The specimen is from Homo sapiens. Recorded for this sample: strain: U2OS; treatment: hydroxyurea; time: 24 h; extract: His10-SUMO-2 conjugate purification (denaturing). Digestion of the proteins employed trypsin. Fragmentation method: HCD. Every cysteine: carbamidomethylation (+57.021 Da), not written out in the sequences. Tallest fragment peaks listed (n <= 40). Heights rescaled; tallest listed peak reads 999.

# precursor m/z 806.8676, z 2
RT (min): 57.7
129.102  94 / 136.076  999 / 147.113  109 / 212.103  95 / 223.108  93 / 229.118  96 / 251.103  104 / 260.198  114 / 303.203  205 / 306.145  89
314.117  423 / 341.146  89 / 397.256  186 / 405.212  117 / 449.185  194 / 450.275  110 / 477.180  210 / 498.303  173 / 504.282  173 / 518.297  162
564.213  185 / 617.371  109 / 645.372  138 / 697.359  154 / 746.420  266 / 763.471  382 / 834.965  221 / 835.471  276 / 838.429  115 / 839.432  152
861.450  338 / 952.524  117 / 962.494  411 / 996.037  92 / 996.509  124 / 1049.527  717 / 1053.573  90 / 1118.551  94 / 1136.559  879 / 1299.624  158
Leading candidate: (pyro)-QAMYSSTDTFTHLK, probability 99%
Elemental formula: C71H105N17O24S; Calculated mass: 1611.7239 Da; Cleavages seen: 11 of 13; Precursor neutral mass: 1611.721 Da; Stretches of unproven order: Q1-M3
Annotation: 129.10 = y1-H2O, 136.08 = Y immonium, 147.11 = y1, 223.11 = internal YS-CO, 251.10 = internal YS, 260.20 = y2, 314.12 = b3, 397.26 = y3, 449.19 = a4, 477.18 = b4, 498.30 = y4, 564.21 = b5, 645.37 = y5, 746.42 = y6, 861.45 = y7, 962.49 = y8, 1049.53 = y9, 1118.55 = y10-H2O, 1136.56 = y10, 1299.62 = y11